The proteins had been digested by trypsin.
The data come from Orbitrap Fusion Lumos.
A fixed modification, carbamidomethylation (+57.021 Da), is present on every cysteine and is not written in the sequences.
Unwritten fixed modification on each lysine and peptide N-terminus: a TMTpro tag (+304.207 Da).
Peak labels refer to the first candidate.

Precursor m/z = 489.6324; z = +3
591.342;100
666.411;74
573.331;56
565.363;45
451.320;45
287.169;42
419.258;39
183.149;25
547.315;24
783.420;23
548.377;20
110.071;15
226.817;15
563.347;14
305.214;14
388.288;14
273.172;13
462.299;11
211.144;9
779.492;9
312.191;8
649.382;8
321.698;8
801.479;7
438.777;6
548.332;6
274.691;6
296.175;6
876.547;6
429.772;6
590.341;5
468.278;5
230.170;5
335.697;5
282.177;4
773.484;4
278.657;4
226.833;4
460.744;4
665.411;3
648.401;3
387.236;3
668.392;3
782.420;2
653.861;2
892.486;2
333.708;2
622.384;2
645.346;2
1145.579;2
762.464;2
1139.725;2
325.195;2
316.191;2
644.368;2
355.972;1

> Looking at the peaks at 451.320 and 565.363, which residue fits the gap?
Peak-to-peak difference 114.043; matches asparagine (N), residue mass 114.043.

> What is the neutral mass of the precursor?
1465.875 Da; that is (m/z − 1.00728) times 3.

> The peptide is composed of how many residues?
8 residues in total.

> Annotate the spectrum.
591.342: b3 | 666.411: y3 | 573.331: b3-H2O | 565.363: y2 | 451.320: y1 | 419.258: b1 | 183.149: internal PI-CO | 563.347: a3 | 305.214: whole tag | 462.299: a2 | 211.144: internal PI | 779.492: y4 | 312.191: internal TPI | 649.382: y3-NH3 | 801.479: b5 | 438.777: y5^2 | 548.332: y2-NH3 | 876.547: y5 | 429.772: y5-H2O^2 | 773.484: a5 | 648.401: y3-H2O | 333.708: y3^2 | 762.464: y4-NH3 | 325.195: y3-NH3^2

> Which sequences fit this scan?
NATPITNK, 99%